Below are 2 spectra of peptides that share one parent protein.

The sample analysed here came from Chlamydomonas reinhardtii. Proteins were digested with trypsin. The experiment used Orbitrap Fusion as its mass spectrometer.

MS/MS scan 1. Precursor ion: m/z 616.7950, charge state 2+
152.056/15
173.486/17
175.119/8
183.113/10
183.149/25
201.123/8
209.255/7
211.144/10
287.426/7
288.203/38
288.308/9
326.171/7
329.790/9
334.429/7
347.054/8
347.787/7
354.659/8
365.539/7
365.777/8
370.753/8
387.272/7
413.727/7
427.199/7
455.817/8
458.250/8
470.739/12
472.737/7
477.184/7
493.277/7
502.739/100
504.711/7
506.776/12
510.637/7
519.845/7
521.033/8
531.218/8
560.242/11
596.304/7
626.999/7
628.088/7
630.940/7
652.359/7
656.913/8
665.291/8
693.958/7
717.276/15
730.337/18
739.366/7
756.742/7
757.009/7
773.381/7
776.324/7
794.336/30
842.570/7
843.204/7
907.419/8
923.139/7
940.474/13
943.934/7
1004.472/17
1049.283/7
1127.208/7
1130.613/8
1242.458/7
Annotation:
175.119 y1+
201.123 a2+
288.203 y2+
326.171 b3+
470.739 y8-CH4SO++
502.739 y8++
665.291 y5+
717.276 internal PIEDM(ox)D
730.337 y6-CH4SO+
776.324 y6-H2O+
794.336 y6+
907.419 y7+
940.474 y8-CH4SO+
1004.472 y8+
ID: LDPIEDM(ox)DIR, near certain

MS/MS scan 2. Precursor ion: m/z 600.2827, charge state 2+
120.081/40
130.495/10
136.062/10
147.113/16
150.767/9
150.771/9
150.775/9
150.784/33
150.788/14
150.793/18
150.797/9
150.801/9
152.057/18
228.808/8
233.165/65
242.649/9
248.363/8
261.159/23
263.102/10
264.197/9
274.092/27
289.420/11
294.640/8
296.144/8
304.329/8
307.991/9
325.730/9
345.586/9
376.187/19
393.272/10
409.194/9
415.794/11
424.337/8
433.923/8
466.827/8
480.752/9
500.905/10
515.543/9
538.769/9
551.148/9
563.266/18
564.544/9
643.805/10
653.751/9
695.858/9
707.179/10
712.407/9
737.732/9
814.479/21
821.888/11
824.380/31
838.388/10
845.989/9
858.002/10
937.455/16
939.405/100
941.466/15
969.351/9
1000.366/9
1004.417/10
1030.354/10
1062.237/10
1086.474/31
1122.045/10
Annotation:
120.081 Imm-F
147.113 y1+
233.165 a2+
261.159 b2+
376.187 b3+
563.266 y5+
824.380 y7+
939.405 y8+
1086.474 y9+
ID: LFDFNSAEEK, near certain

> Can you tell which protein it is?
Uncharacterized protein (CHLRE_06g289950v5, A0A2K3DQ74).

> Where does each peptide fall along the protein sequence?
LFDFNSAEEK (431-440), LDPIEDMDIR (821-830).

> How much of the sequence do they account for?
20 of 1086 residues, which is 2%.